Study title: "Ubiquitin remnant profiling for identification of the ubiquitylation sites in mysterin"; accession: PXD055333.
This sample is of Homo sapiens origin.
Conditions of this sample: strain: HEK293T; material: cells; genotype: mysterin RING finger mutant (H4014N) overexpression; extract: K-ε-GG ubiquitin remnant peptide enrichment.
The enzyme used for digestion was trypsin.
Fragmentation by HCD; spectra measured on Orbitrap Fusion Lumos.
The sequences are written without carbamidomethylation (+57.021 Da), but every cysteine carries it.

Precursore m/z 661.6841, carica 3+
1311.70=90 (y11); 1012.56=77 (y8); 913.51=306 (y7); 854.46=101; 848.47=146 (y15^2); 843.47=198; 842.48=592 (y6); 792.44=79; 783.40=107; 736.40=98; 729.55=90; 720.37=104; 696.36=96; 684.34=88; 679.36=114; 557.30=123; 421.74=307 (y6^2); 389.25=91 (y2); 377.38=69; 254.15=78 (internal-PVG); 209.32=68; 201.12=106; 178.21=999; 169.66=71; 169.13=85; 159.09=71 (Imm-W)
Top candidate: WTPVGMADLVAPEQVK[+114.0429]K (confidence 70%); alternatively WTPVGMADLVAPEQVKK[+114.0429] (confidence 15%)
The site of the modification is ambiguous.
Source protein: Cyclin-G-associated kinase (GAK, O14976) | Location: 1249-1265 | Taxon: Homo sapiens | Observed mass: 1982.030 Da